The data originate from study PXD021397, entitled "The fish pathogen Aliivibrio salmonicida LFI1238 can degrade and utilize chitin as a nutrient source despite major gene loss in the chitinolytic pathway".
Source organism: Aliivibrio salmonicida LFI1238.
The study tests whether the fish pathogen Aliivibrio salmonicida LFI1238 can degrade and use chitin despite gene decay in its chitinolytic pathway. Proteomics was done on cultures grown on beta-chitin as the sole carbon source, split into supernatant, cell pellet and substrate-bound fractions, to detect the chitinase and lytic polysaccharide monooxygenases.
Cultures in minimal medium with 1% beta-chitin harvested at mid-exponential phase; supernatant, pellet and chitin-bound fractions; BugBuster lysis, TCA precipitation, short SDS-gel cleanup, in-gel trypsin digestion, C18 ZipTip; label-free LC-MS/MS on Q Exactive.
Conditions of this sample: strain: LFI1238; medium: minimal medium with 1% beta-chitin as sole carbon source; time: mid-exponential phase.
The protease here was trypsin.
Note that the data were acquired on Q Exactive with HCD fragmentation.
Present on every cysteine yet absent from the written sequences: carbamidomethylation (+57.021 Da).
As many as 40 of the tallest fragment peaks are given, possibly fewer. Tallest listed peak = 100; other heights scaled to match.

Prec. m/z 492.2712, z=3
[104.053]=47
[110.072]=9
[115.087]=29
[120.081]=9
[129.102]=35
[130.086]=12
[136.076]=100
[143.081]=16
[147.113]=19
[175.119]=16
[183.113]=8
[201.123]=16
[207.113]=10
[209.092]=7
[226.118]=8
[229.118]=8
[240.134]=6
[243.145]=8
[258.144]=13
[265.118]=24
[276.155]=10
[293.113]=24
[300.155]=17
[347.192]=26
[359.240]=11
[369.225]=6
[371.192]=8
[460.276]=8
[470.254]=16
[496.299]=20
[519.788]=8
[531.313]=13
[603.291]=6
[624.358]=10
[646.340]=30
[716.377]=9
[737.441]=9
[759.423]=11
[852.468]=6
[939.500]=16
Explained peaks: 147.113 [y1+] | 276.155 [y2+] | 347.192 [y3+] | 460.276 [y4+] | 531.313 [y5+] | 646.340 [y6+] | 759.423 [y7+] | 603.291 [b5+] | 716.377 [b6+] | 129.102 [y1-H2O+] | 130.086 [y1-NH3+] | 258.144 [y2-H2O+] | 300.155 [IDA internal] | 371.192 [DAIA internal] | 104.053 [immonium M]
Likeliest peptide: MNKTQLIDAIAEK
Confidence in the match: 99%
PTMs: none
Mass error: +3.8 ppm
Share of listed intensity explained: 40%
Cleavages seen: 8 of 12
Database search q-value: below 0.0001
Protein's organism: Aliivibrio salmonicida
Measured neutral mass: 1473.792 Da
Likely also present: AAYEVSDLQHAIR [z=3] - 143.081 [b2+] | 175.119 [y1+] | 359.240 [y3+] | 496.299 [y4+] | 624.358 [y5+] | 737.441 [y6+] | 852.468 [y7+] | 939.500 [y8+]